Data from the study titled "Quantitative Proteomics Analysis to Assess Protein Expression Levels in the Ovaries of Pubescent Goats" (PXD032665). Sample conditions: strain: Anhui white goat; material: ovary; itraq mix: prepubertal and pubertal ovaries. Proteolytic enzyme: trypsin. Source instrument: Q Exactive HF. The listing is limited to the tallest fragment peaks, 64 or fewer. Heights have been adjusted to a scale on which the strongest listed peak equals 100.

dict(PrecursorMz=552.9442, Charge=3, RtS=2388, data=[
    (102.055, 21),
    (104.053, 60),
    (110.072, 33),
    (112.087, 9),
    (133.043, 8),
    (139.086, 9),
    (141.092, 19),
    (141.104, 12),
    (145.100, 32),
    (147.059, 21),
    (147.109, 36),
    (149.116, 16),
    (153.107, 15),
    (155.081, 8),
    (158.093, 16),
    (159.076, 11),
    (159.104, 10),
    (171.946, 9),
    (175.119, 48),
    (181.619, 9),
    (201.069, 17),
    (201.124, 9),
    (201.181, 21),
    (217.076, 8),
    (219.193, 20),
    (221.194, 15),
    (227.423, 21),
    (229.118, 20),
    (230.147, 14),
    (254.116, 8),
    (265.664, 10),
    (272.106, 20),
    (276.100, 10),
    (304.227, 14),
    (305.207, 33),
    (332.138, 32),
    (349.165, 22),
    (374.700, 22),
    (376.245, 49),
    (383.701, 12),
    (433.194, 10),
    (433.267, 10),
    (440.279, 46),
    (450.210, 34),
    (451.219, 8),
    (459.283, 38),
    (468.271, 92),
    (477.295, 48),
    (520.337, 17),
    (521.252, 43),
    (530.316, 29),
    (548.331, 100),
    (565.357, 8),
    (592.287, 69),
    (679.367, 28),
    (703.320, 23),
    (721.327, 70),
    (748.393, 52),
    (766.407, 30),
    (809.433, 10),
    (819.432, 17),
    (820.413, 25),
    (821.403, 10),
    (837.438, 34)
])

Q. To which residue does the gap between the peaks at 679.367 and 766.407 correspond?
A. Measured gap 87.040 versus residue mass 87.032: a match to serine (S).

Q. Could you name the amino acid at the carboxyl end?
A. Arginine, i.e. R.

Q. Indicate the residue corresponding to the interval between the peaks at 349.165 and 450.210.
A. Subtraction gives 101.045, which matches the residue mass of threonine (T) (101.048).

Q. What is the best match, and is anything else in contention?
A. {"[iTRAQ8plex]-ATAMSAVEAATC[Propionamide]R": "90%"}

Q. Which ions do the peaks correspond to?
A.
548.331 → b3
721.327 → y6
592.287 → y5
104.053 → imm. M
748.393 → b5-H2O
376.245 → b1
477.295 → b2
175.119 → y1
521.252 → y4
459.283 → b2-H2O
837.438 → b6
450.210 → y3
332.138 → y2-NH3
766.407 → b5
530.316 → b3-H2O
679.367 → b4
820.413 → y7
703.320 → y6-H2O
349.165 → y2
102.055 → imm. E
229.118 → int(VE)
520.337 → a3
819.432 → b6-H2O
158.093 → y1-NH3
159.076 → int(SA)
276.100 → int(TC[Propionamide])
433.194 → y3-NH3
201.124 → int(VE-CO)
112.087 → imm. R-NH3

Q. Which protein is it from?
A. Pyrroline-5-carboxylate reductase (PYCR3, A0A452EV97), residues 257 to 269.